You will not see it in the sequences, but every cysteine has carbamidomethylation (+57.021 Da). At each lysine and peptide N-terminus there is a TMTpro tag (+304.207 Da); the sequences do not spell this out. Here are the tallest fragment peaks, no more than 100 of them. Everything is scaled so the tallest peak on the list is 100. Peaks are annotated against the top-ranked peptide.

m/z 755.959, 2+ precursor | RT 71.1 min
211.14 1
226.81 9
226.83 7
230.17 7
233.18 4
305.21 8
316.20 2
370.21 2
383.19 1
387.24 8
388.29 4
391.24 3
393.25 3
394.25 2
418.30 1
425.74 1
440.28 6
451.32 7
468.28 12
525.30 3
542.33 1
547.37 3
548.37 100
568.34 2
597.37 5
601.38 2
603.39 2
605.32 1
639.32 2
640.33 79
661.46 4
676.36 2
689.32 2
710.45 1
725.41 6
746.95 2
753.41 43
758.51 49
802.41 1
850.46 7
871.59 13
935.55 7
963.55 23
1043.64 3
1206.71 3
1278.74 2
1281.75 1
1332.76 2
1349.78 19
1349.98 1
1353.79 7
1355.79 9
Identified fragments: 451.32 y1 | 548.37 y2 | 661.46 y3 | 758.51 y4 | 871.59 y5 | 1043.64 y7 | 468.28 b1 | 525.30 b2 | 640.33 b3 | 753.41 b4 | 850.46 b5 | 963.55 b6 | 440.28 a1 | 725.41 a4 | 935.55 a6 | 746.95 prec-H2O(2+) | 211.14 int IP | 383.19 int GDIP | 305.21 intact tag
First choice: YGDIPLPK
Chance of being right: 0.99
Formula: C59[13C]14H117N11[15N]4O18 | Calculated mass: 1509.9052 Da

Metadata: The peptides come from proteins digested with trypsin. Mass spectrometer used: Orbitrap Fusion Lumos.